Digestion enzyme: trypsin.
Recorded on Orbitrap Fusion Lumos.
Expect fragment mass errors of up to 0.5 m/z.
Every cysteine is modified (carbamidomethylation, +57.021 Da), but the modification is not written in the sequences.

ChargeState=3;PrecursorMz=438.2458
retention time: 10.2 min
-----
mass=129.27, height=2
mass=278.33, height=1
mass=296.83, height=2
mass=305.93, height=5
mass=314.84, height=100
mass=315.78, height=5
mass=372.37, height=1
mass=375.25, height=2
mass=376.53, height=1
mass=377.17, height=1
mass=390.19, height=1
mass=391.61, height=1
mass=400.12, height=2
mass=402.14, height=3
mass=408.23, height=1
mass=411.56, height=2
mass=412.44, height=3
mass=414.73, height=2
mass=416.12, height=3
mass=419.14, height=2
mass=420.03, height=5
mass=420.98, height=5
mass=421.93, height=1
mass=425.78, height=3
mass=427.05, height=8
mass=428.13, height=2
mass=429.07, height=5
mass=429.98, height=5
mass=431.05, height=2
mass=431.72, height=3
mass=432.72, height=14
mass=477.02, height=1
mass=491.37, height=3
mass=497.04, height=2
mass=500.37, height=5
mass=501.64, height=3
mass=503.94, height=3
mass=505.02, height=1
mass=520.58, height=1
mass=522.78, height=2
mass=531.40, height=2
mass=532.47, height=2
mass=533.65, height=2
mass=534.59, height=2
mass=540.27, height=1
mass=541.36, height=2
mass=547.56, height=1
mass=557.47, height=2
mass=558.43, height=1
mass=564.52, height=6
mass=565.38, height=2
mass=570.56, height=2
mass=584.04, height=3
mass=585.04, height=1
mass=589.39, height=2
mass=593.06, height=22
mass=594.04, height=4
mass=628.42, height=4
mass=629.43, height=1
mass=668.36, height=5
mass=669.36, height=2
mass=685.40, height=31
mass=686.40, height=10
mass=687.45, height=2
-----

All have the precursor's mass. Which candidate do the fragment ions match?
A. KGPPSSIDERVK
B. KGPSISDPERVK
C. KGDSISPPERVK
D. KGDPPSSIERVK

Pick B, KGPSISDPERVK. Per candidate, the matched b and y ions number 7 for A, 13 for B, 11 for C and 8 for D.

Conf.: very strong, 99%
Identified fragments: 531.40 y4; 628.42 y5; 314.84 y5^2; 564.52 y10^2; 593.06 y11^2; 685.40 b7; 432.72 precursor-H2O^3; 629.43 y5 M+1; 686.40 b7 M+1